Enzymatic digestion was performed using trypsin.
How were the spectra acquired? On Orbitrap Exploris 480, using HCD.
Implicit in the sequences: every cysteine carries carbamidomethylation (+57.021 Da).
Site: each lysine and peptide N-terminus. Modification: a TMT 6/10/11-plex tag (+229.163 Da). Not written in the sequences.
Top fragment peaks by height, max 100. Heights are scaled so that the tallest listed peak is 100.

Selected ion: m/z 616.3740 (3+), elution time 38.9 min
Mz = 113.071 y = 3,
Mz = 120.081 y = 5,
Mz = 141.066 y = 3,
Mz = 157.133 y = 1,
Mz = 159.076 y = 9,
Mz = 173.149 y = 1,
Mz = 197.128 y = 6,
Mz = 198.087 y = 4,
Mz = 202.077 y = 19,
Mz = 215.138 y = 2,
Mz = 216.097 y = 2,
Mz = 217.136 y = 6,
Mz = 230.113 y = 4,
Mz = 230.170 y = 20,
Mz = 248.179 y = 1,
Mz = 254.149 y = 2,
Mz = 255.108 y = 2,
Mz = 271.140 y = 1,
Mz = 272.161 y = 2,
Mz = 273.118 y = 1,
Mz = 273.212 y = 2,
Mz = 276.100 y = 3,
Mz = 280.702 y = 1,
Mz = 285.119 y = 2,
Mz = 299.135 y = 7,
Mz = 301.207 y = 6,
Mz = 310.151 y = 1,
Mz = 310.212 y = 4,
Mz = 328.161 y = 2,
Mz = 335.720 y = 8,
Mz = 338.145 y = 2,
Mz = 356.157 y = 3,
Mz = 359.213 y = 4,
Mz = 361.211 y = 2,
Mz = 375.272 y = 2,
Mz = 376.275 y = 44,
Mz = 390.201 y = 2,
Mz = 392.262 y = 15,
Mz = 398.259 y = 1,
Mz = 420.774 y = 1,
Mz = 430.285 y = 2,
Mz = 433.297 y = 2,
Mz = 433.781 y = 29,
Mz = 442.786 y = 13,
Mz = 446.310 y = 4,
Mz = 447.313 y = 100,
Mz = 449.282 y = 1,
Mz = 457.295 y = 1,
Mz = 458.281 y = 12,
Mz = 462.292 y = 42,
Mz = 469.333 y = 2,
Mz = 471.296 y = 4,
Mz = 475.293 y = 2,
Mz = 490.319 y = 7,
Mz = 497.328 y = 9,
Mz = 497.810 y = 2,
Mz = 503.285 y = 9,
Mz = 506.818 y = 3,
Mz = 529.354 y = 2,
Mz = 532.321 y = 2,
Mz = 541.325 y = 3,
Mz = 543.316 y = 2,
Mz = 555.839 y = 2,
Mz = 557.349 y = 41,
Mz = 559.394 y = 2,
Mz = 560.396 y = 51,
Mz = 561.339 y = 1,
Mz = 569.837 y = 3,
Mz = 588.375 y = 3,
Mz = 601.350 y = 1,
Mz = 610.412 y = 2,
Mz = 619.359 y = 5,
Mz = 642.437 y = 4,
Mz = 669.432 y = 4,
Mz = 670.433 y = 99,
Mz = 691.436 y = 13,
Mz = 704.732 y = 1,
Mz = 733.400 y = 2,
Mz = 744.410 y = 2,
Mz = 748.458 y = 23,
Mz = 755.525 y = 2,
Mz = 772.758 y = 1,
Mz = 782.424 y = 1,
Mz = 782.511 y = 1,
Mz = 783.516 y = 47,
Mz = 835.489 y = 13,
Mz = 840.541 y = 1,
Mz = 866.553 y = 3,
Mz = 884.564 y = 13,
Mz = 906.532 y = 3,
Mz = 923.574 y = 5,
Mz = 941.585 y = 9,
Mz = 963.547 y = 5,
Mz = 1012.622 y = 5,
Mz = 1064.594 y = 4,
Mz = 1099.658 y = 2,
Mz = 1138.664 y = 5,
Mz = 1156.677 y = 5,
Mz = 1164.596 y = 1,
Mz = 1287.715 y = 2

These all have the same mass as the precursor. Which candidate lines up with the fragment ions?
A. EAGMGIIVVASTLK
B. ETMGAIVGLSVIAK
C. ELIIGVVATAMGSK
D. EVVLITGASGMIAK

D. Count of matched b and y ions: 3 for A, 6 for B, 2 for C and 21 for D.

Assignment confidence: 99%
Fragment ions: 376.28 -> y1; 447.31 -> y2; 560.40 -> y3; 280.70 -> y3^2; 691.44 -> y4; 748.46 -> y5; 835.49 -> y6; 906.53 -> y7; 963.55 -> y8; 1064.59 -> y9; 359.21 -> b1; 458.28 -> b2; 557.35 -> b3; 670.43 -> b4; 783.52 -> b5; 884.56 -> b6; 941.59 -> b7; 1012.62 -> b8; 1099.66 -> b9; 1156.68 -> b10; 1287.72 -> b11; 866.55 -> b6-H2O; 923.57 -> b7-H2O; 1138.66 -> b10-H2O; 430.29 -> a2; 529.35 -> a3; 642.44 -> a4; 755.53 -> a5; 141.07 -> internal-TG-H2O; 159.08 -> internal-TG; 197.13 -> internal-IT-H2O; 198.09 -> internal-GAS-H2O; 215.14 -> internal-IT; 216.10 -> internal-GAS; 230.11 -> internal-TGA; 254.15 -> internal-ITG-H2O; 272.16 -> internal-ITG; 273.12 -> internal-GASG; 276.10 -> internal-SGM; 230.17 -> tag ion